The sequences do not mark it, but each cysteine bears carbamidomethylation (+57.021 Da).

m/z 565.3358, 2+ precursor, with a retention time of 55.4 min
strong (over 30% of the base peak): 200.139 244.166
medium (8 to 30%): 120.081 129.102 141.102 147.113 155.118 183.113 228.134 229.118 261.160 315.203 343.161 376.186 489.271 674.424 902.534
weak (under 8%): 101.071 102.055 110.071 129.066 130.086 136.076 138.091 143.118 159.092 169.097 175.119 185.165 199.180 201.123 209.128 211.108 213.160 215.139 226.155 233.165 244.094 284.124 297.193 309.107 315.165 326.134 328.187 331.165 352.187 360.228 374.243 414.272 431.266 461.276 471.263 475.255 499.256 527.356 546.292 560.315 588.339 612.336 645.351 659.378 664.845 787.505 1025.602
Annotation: 147.113 y1, 244.166 y2, 315.203 y3, 414.272 y4, 527.356 y5, 674.424 y6, 787.505 y7, 902.534 y8, 228.134 b2, 343.161 b3, 129.102 y1-18, 130.086 y1-17, 226.155 y2-18, 297.193 y3-18, 211.108 b2-17, 326.134 b3-17, 200.139 a2, 315.165 a3, 141.102 int(AP-28), 169.097 int(AP), 185.165 int(LV-28), 201.123 int(ID-28), 213.160 int(LV), 229.118 int(ID), 233.165 int(IF-28), 261.160 int(IF), 360.228 int(FLV), 374.243 int(IFL), 376.186 int(DIF), 431.266 int(FLVA), 489.271 int(IDIF), 120.081 immonium F
Best match: NIDIFLVAPK 0.99
PTMs: none | Molecular formula: C54H88N12O14 | Matched intensity: 80% | Bond coverage: 8 of 9 | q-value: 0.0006

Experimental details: Enzyme used for proteolysis: trypsin. Fragmentation by HCD; spectra measured on Q Exactive Plus.